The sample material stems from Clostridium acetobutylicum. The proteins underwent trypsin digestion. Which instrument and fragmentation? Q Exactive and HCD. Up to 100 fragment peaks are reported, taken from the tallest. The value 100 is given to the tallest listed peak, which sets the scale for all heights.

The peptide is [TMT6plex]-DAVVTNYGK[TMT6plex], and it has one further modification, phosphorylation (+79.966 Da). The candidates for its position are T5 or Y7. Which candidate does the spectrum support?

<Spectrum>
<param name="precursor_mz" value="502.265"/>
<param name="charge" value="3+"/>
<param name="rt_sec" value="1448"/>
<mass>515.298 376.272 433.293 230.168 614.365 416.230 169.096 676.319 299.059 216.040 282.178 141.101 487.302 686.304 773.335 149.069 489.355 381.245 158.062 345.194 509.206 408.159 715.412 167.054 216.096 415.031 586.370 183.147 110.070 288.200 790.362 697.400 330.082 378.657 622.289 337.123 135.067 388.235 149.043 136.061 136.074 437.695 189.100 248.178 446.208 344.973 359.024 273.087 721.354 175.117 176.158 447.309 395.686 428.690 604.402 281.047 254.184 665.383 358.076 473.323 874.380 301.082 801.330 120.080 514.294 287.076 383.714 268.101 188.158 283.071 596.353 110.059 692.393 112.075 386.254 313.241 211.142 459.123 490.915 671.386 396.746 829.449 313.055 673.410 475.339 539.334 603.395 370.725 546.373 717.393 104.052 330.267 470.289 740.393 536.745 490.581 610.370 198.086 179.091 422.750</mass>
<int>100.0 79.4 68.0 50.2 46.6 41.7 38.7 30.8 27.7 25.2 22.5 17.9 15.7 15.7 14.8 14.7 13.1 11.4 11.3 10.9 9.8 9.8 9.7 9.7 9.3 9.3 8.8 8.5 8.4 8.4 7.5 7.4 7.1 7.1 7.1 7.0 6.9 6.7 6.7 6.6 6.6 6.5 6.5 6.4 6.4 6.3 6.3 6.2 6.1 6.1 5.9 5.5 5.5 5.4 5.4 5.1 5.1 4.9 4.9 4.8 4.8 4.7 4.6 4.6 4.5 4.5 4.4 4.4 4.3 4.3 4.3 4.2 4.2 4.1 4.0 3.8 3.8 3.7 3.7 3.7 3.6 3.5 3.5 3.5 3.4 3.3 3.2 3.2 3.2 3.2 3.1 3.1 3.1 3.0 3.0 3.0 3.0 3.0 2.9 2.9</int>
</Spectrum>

Y7 bears the modification, and the peptide is [TMT6plex]-DAVVTNY[Phospho]GK[TMT6plex]. Checked against y3 at 676.319, b5 at 715.412 and y4 at 790.362: Y7 fits, no fit for T5.

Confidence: 99%
Peak assignments:
| m/z | ion |
|---|---|
| 376.272 | y1 +K[TMT6plex] |
| 433.293 | y2 +G |
| 676.319 | y3 +Y[Phospho] |
| 790.362 | y4 +N |
| 395.686 | y4^2 |
| 446.208 | y5^2 +T |
| 345.194 | b1 +[TMT6plex]-D |
| 416.230 | b2 +A |
| 515.298 | b3 +V |
| 614.365 | b4 +V |
| 715.412 | b5 +T |
| 829.449 | b6 +N |
| 773.335 | y4-17 |
| 874.380 | y5-17 |
| 437.695 | y5-17^2 |
| 596.353 | b4-18 |
| 697.400 | b5-18 |
| 388.235 | a2 |
| 487.302 | a3 |
| 586.370 | a4 |
| 198.086 | internal TN-18 |
| 216.096 | internal TN |
| 330.082 | internal NY[Phospho]-28 |
| 358.076 | internal NY[Phospho] |
| 459.123 | internal TNY[Phospho] |
| 136.074 | imm(Y) |
| 216.040 | imm(Y(ph)) |
| 230.168 | tag ion |